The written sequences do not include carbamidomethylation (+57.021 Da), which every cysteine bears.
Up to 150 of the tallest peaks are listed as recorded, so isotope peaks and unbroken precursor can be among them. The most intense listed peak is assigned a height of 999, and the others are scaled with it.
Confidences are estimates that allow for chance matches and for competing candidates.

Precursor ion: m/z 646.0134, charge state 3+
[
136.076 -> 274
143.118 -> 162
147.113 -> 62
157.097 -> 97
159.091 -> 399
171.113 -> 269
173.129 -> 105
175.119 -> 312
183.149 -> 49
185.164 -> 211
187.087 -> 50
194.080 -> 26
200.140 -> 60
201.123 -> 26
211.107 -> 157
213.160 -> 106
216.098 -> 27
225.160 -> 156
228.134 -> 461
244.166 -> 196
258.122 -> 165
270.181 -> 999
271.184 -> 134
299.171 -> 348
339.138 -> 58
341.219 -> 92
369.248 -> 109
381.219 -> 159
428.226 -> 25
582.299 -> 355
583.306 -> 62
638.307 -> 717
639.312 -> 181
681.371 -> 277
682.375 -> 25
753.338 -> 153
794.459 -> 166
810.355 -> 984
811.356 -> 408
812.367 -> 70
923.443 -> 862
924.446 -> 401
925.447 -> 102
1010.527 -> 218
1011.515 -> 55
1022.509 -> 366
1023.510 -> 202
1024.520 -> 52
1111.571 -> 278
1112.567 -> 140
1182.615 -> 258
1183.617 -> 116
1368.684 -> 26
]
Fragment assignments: y1 +K at 147.113; y2 +P at 244.166; y5 +SNH at 582.299; y6 +V at 681.371; y7 +L at 794.459; y9 +SE at 1010.527; y10 +T at 1111.571; y11 +A at 1182.615; y12 +W at 1368.684; b2 +VQ at 228.134; b3 +A at 299.171; b2-NH3 at 211.107; a2 at 200.140; internal AVV at 270.181; internal AVVA at 341.219; internal VAWA at 428.226; imm(W) at 159.091; internal AVV isotope at 271.184; y5 isotope at 583.306; y6 isotope at 682.375; y10 isotope at 1112.567; y11 isotope at 1183.617
Match: VQAVVAWATSELVSNHPK 99%
Modifications: none; Chemical formula: C87H138N24O26; Mass error: -1.6 ppm; Share of listed intensity explained: 41%; Neutral mass: 1935.018 Da; Residues the ladder does not order: V1-Q2, V4-A6, S10-E11, S14-H16

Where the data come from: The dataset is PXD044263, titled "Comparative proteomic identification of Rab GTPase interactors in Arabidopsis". The biological material was derived from Arabidopsis thaliana. Recorded for this sample: strain: Col-0; material: roots; treatment: naphthyl acetic acid; dose: 5 µM; time: 3 days after treatment (17 days growth); medium: 0.3x Murashige and Skoog, 1% sucrose, liquid; extract: anti-GFP co-immunoprecipitation of crosslinked microsomes. The protease here was trypsin. MS/MS acquired on Q Exactive.